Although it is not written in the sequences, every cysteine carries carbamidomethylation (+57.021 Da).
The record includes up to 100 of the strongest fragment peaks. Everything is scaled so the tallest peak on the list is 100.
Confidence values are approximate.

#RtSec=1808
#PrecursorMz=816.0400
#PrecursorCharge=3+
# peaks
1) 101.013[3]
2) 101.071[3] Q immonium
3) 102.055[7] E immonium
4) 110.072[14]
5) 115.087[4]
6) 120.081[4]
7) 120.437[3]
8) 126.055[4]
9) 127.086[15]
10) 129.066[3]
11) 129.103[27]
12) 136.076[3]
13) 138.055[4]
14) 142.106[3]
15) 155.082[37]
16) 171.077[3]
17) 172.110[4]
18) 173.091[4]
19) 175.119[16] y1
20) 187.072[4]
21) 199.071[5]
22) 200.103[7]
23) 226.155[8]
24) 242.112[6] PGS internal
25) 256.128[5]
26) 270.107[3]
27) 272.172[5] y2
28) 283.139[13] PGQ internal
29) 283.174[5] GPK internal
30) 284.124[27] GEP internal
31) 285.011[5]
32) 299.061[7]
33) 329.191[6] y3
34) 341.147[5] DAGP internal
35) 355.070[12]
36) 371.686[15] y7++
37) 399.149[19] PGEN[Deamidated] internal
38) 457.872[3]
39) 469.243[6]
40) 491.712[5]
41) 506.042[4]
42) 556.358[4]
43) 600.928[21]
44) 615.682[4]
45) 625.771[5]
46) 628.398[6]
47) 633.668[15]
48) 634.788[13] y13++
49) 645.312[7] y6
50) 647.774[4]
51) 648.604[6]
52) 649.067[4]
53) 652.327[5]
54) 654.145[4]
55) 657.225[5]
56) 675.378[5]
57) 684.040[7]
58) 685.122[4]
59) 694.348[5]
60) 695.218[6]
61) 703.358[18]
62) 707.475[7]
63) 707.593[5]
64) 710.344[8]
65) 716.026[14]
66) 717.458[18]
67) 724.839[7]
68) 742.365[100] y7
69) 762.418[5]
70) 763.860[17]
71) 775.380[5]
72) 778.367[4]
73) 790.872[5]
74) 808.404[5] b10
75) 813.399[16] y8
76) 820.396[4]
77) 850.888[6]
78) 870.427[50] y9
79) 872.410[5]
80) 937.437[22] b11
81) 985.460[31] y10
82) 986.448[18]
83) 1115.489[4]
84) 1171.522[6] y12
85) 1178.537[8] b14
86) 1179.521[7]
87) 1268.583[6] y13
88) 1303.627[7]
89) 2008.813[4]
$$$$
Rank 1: GDAGPAGPKGEPGSPGEN[Deamidated]GAPGQMGPR (prob. 90%)
Modifications: deamidation on N18 | Chemical formula: C100H156N32O38S | Error: +0.1 ppm | Matched intensity: 45% | Bond coverage: 12 of 26 | Protein's organism: Homo sapiens | Measured neutral mass: 2445.098 Da

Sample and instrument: The sample was prepared from Homo sapiens. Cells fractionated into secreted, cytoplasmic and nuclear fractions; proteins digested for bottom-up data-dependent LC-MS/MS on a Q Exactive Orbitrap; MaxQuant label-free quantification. Recorded for this sample: material: primary fibroblasts; treatment: untreated control; extract: cytoplasmic fraction; method: LC-MS/MS data-dependent, Q Exactive, label-free. The protease here was trypsin. Precursor fragmentation: HCD.